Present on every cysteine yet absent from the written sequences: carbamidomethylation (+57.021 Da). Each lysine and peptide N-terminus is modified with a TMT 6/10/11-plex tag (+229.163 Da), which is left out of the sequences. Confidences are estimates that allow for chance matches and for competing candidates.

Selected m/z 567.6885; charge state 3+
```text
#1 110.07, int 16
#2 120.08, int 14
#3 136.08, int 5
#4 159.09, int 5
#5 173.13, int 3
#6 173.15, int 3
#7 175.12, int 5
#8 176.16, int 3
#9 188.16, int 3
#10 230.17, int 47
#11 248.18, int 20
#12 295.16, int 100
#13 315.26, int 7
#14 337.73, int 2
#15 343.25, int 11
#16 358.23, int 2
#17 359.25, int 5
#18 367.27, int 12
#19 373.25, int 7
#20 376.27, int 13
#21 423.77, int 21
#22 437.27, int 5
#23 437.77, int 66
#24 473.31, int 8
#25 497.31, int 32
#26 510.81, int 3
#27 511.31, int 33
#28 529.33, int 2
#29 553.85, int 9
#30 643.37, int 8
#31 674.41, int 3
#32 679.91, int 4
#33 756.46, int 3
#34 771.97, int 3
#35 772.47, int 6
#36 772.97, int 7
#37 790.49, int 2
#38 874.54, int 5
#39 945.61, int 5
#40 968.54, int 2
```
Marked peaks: 159.09: W immonium; 230.17: whole tag; 315.26: a1; 343.25: b1; 367.27: y2++; 376.27: y1; 473.31: y4++; 529.33: b2; 643.37: b3; 679.91: y7++; 756.46: b4; 945.61: y4; 968.54: b6
Top candidate: LWNIPDKK (confidence 90%)
Chemical formula: C72[13C]12H136N15[15N]3O18
Theoretical neutral mass: 1700.0594 Da
Mass error: -9.2 ppm
Explained intensity: 25%
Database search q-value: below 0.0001
Protein: WD repeat-containing protein 44 (Wdr44, Q6NVE8)
Organism: Mus musculus
Observed mass: 1700.044 Da
Residues whose order the peaks leave open: P5-D6

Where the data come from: Source species: Mus musculus. Protease for the digest: trypsin. Acquired on Q Exactive Plus with HCD.